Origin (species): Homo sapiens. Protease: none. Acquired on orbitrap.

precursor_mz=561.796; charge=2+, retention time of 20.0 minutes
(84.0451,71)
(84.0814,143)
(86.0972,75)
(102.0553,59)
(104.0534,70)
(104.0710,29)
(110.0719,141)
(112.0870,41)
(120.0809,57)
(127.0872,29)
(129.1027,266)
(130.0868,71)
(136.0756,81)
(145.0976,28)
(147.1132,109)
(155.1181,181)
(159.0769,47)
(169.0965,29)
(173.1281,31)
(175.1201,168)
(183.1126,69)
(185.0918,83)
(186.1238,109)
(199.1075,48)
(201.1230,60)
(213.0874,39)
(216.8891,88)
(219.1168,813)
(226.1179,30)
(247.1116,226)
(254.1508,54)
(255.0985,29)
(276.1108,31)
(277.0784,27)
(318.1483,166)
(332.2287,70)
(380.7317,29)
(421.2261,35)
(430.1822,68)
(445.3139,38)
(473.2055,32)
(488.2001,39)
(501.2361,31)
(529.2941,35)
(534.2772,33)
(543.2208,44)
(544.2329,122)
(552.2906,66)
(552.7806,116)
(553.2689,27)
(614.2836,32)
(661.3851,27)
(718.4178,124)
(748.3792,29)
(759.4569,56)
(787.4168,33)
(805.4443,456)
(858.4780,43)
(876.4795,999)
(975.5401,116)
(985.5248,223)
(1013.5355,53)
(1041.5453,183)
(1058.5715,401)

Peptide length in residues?
Length: 11 residues.

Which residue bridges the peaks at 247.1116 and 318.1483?
The observed gap, 71.0367, agrees with the residue mass of alanine (A), 71.0371.

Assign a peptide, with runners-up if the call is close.
M(+15.99)VASGSELGKK - very strong, 99%

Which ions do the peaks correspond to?
- 84.0451: E-H2O immonium
- 84.0814: K-NH3 immonium
- 86.0972: L/I immonium
- 102.0553: E immonium
- 104.0534: M immonium
- 129.1027: y1-H2O
- 130.0868: y1-NH3
- 147.1132: y1
- 159.0769: int(AS)
- 183.1126: b2-CH4SO
- 186.1238: int(GK)
- 219.1168: a2
- 247.1116: b2
- 254.1508: b3-CH4SO
- 318.1483: b3
- 332.2287: y3
- 445.3139: y4
- 661.3851: y6
- 718.4178: y7
- 805.4443: y8
- 858.4780: y9-H2O
- 876.4795: y9
- 975.5401: y10

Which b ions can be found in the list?
b2 and b3.

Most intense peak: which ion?
The peak at m/z 876.4795 comes from y9, that is, the last 9 residues (ASGSELGKK), charge 1+.

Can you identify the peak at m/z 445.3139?
Ion: y4. m/z: 445.3139. Corresponds to the last 4 residues (LGKK), charge 1+.